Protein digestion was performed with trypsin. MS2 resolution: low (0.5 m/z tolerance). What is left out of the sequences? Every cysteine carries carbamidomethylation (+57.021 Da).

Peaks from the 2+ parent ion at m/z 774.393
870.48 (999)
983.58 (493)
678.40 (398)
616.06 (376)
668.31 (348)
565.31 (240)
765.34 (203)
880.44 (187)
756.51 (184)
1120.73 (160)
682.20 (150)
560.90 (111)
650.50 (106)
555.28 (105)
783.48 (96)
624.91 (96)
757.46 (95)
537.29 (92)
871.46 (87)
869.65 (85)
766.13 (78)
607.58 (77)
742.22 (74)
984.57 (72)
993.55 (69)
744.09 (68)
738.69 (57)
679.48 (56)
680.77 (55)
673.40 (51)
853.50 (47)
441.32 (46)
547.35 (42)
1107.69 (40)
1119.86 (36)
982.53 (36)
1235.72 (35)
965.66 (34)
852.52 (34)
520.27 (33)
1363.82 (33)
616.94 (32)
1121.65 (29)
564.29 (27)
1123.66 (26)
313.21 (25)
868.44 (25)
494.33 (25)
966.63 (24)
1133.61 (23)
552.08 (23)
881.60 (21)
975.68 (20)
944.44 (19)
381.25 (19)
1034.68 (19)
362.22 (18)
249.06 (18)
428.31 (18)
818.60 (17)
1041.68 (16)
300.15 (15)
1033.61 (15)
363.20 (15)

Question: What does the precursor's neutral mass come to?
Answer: 1546.771 Da, found by subtracting 1.00728 from the m/z and multiplying the difference by 2.

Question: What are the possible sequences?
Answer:
1. ALDQHISDLNQQR(+10): confident, 99%

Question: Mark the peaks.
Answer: 300.15: b3, 313.21: y2, 428.31: b4, 441.32: y3, 537.29: a5 or y4-H2O, 547.35: b5-H2O, 555.28: y4, 560.90: y9^2+, 565.31: b5, 616.06: y10-H2O^2+, 624.91: y10^2+, 650.50: y5-H2O or a6, 668.31: y5, 678.40: b6, 679.48: b6 13C, 682.20: y11^2+ or b12^2+, 783.48: y6, 853.50: y7-NH3, 870.48: y7, 871.46: y7 13C, 880.44: b8, 881.60: b8 13C, 983.58: y8, 984.57: y8 13C, 993.55: b9, 1107.69: b10, 1120.73: y9, 1121.65: y9 13C, 1235.72: b11

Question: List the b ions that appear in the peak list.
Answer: b3, b4, b5, b6, b8, b9, b10 and b11.

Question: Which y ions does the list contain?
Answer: y2, y3, y4, y5, y6, y7, y8, y9 and y10.

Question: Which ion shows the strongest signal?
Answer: It is y7 at m/z 870.48: the last 7 residues (SDLNQQR), charge 1+.

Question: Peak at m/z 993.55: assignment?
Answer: m/z 993.55 is b9: the first 9 residues (ALDQHISDL), charge 1+.